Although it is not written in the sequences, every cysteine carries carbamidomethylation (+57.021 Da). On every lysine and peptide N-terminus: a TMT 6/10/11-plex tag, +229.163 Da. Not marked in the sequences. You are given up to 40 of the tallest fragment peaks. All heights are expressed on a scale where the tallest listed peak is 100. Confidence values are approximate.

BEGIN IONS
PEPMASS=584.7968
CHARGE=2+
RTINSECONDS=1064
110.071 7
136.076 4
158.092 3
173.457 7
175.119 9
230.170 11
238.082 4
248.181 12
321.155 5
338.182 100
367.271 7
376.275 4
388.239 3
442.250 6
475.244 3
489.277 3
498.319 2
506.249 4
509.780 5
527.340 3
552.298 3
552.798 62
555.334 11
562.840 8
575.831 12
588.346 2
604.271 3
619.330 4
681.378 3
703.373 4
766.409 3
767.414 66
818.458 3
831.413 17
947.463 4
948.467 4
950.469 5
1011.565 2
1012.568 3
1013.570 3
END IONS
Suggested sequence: M(ox)ELPDYR
Certainty: firm
Precursor mass error: -0.6 ppm | Intensity explained: 71% | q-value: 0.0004 | Neutral mass: 1167.579 Da | Order not shown by the fragments: M1-E2, P4-D5
Peak identities: y1 at 175.119 | y2 at 338.182 | b2 at 506.249 | b3 at 619.330 | b5 at 831.413 | y1-17 at 158.092 | y2-17 at 321.155 | b2-64 at 442.250 | b3-64 at 555.334 | b5-64 at 767.414 | p-64^2+ at 552.798 | immonium Y at 136.076 | tag ion at 230.170

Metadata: Material from Homo sapiens was analysed. Sample details: material: sperm from semen; clinical group: normal. The digestion used trypsin. Instrument: Orbitrap Fusion (fragmentation by HCD).